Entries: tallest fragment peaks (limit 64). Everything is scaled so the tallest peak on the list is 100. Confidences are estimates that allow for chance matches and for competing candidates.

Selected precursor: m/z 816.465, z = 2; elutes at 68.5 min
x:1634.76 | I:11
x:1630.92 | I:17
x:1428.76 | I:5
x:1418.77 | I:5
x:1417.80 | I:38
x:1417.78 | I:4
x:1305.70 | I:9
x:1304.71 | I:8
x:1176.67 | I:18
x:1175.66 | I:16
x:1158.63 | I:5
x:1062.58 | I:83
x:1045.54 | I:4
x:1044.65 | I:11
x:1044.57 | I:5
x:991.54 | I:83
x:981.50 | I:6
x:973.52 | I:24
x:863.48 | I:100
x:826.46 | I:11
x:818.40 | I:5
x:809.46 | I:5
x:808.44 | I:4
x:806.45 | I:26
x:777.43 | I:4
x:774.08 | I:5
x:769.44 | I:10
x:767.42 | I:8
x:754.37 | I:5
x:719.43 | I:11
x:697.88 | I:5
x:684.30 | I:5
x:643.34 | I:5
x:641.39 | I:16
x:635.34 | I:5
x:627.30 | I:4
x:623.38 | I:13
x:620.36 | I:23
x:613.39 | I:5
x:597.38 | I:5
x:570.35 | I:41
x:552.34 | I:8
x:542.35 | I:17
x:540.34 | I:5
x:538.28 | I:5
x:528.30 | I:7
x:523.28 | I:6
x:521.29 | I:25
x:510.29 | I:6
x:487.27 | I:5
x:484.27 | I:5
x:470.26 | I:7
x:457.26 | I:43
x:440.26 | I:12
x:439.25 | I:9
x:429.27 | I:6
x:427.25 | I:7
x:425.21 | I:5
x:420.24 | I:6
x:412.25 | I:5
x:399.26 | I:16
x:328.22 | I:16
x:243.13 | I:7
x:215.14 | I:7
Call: TLLELAQGSVVTTATK
Assignment confidence: 0.99
Mods: none
Intensity explained: 78%
Neutral mass: 1630.915 Da
Residues whose order the peaks leave open: T1-L2, T13-K16
Matched peaks: 215.14 is b2+; 243.13 is LE internal; 328.22 is b3+; 420.24 is y4+; 427.25 is LELA internal; 429.27 is a4+; 439.25 is b4-H2O+; 457.26 is b4+; 487.27 is y10-H2O++; 521.29 is y5+; 523.28 is y11-NH3++; 542.35 is a5+; 552.34 is b5-H2O+; 570.35 is b5+; 613.39 is a6+; 620.36 is y6+; 623.38 is b6-H2O+; 641.39 is b6+; 719.43 is y7+; 769.44 is b7+; 806.45 is y8+; 826.46 is b8+; 863.48 is y9+; 973.52 is y10-H2O+; 991.54 is y10+; 1044.57 is y11-H2O+; 1045.54 is y11-NH3+; 1062.58 is y11+; 1158.63 is y12-NH3+; 1175.66 is y12+; 1176.67 is y12+ 13C; 1304.71 is y13+; 1305.70 is y13+ 13C; 1417.80 is y14+

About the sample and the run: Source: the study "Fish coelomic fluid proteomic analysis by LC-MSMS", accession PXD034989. Proteolysis: trypsin. The data come from timsTOF Pro.